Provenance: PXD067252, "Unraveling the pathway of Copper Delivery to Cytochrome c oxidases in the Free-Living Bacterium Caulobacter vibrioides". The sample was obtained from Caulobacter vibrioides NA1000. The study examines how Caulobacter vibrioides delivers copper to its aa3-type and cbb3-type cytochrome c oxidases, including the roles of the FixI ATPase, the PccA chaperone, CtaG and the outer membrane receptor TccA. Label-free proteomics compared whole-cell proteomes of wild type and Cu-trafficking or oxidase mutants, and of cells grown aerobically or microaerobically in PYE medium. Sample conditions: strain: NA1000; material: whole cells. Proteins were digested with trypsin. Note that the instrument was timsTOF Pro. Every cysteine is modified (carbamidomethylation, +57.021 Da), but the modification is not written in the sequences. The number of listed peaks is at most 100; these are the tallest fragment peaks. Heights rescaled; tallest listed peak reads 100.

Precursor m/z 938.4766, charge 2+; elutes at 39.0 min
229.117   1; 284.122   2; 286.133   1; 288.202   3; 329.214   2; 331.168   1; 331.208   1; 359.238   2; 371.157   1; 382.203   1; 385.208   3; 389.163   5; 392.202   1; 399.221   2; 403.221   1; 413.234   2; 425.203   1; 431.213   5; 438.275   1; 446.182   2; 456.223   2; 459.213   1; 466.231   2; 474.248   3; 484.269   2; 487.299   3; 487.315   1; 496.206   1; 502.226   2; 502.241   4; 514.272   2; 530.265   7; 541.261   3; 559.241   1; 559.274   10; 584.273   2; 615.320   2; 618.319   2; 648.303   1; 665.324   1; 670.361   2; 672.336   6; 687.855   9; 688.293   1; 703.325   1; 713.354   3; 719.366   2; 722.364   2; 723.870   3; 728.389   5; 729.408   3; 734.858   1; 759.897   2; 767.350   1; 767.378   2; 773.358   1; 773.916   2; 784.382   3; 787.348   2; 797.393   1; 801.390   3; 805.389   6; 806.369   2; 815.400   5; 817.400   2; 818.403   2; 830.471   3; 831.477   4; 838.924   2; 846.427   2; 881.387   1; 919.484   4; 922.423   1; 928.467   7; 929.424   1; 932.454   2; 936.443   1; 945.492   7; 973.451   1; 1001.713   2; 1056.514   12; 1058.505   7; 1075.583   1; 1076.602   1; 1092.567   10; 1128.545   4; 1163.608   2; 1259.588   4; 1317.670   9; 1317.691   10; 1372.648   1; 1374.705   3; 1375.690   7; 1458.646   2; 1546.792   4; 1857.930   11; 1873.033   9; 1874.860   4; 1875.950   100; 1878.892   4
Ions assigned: 288.202 is y2 +LR | 359.238 is y3 +A | 487.299 is y4 +Q | 830.471 is y7 +TEI | 945.492 is y8 +D | 1092.567 is y9 +F | 1163.608 is y10 +A | 1317.670 is y12 +PG | 1374.705 is y13 +G | 687.855 is y13++ | 1546.792 is y15 +TA | 431.213 is b4 | 502.241 is b5 +A | 559.274 is b6 +G | 713.354 is b8 +PG | 784.382 is b9 +A | 928.467 is y8-NH3 | 541.261 is b6-H2O | 403.221 is a4 | 1875.950 is prec
Sequences that fit: {"LSETAGPGAFDTEIQALR": "99%"}
Mods: none; Chemical formula: C81H130N22O29; Monoisotopic mass: 1874.9374 Da; Bonds covered: 11 of 17; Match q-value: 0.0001; Protein: Acetyl-coenzyme A carboxylase carboxyl transferase subunit alpha (accA, B8H2N7); Species: Caulobacter vibrioides; Neutral mass: 1874.939 Da
Apparently also in the isolation window: IAVDMAAEGVISTSEAVGR/2 at m/z 938.48, with 331.208 is y3 | 399.221 is b4 | 530.265 is b5 | 618.319 is y6 | 672.336 is b7 | 719.366 is y7 | 919.484 is y9